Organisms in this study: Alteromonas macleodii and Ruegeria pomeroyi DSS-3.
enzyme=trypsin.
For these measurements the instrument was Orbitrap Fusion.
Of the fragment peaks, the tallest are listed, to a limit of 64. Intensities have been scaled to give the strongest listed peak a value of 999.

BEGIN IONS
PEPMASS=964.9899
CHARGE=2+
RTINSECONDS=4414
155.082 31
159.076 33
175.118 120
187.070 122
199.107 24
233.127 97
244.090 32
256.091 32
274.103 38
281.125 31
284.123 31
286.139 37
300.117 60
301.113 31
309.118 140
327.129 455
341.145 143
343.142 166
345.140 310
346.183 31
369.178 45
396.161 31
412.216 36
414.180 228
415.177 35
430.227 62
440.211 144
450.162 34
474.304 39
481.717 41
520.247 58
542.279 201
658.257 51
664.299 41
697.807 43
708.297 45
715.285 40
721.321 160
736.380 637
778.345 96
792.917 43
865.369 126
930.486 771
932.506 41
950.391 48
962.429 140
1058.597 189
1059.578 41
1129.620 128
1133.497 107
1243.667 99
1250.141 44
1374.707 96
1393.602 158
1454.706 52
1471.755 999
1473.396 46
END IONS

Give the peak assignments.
{"175.118": "y1 +R", "474.304": "y4 +ISV", "930.486": "y8", "1058.597": "y9 +K", "1129.620": "y10 +A", "1243.667": "y11 +N", "1374.707": "y12 +M", "1471.755": "y13 +P", "736.380": "y13++", "792.917": "y14++ +I", "187.070": "b2 +AD", "244.090": "b3 +G", "345.140": "b4 +T", "1454.706": "y13-NH3", "327.129": "b4-H2O", "440.211": "b5-H2O", "159.076": "a2", "199.107": "internal PT", "256.091": "internal DGT-H2O", "274.103": "internal DGT", "343.142": "internal PMN", "414.180": "internal PMNA", "542.279": "internal PMNAK"}

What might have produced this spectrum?
ADGTIPMNAKPTEEISVR (99%)

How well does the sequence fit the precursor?
m/z calculated: 964.9909. Resulting error: -1.1 ppm.

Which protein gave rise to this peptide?
Cobaltochelatase subunit CobS (SPO2853, Q5LPJ5, Ruegeria pomeroyi), residues 2 to 19.